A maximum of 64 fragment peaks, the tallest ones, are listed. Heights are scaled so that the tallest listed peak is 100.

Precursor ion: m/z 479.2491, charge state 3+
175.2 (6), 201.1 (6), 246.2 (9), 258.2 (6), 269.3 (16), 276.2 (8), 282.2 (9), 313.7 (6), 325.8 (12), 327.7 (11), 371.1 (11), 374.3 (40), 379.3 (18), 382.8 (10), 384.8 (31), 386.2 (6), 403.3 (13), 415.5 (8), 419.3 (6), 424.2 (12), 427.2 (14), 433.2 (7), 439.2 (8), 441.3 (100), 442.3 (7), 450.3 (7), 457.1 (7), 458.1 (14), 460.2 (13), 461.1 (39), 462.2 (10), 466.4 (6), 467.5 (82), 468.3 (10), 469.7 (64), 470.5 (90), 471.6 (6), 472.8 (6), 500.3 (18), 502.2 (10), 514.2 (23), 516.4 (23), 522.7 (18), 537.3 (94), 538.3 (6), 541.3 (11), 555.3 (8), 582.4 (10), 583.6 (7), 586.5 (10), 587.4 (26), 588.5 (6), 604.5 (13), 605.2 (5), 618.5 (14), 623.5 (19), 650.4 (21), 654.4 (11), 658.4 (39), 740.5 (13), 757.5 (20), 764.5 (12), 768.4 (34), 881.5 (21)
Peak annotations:
ion	m/z
y1	175.2
y2	246.2
y3	374.3
y4	537.3
y4^2	269.3
y5	650.4
y5^2	325.8
y6	764.5
y6^2	382.8
y7^2	439.2
y10^2	618.5
b2	201.1
b4	403.3
b8^2	450.3
b5-H2O	541.3
b6-H2O^2	327.7
b7-H2O^2	384.8
b8-H2O	881.5
b8-H2O^2	441.3
y4 iso1	538.3
Interpretation: EASDRLNIYQAR (very high, 99%)
Molecular formula: C60H98N20O21; Calculated mass: 1434.7215 Da; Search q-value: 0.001; Precursor neutral mass: 1434.725 Da; Order not shown by the fragments: E1-A2, S3-D4

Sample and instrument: The sample is from Magallana gigas. Recorded for this sample: material: gill mitochondria. Protein cleavage by trypsin. Fragmentation | CID. Expect fragment mass errors of up to 0.5 m/z.